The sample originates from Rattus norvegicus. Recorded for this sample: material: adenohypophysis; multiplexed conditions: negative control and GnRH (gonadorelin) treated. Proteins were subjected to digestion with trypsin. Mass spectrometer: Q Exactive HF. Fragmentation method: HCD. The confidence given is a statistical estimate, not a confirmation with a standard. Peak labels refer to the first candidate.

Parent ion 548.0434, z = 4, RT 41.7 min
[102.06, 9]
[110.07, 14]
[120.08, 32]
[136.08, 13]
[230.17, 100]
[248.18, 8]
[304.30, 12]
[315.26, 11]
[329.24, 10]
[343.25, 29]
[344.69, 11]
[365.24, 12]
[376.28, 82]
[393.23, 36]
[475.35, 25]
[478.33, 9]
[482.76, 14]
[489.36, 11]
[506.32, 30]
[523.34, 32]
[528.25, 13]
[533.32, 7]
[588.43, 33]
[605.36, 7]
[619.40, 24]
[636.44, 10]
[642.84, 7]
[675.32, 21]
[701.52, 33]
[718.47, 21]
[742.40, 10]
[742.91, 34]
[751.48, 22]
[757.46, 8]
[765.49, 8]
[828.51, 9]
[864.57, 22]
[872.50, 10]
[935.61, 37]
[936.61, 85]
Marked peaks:
y1	376.28
y2	523.34
y3	636.44
b4++	344.69
b6++	482.76
y2-NH3	506.32
y3-NH3	619.40
y10-H2O++	742.40
imm. E	102.06
imm. H	110.07
imm. F	120.08
imm. Y	136.08
whole tag	230.17
Putative peptide: (tmt)-TYGHLYMQNSELFK(tmt) (fairly high)
Modifications: a TMT 6/10/11-plex tag on the N-terminus and a TMT 6/10/11-plex tag on K14; Elemental formula: C95[13C]8H155N21[15N]2O27S; Calculated mass: 2188.1393 Da; Precursor error: +2.4 ppm; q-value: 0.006; Organism: Rattus norvegicus; Order not fixed by the main ion series: T1-H4, L5-Y6, M7-E11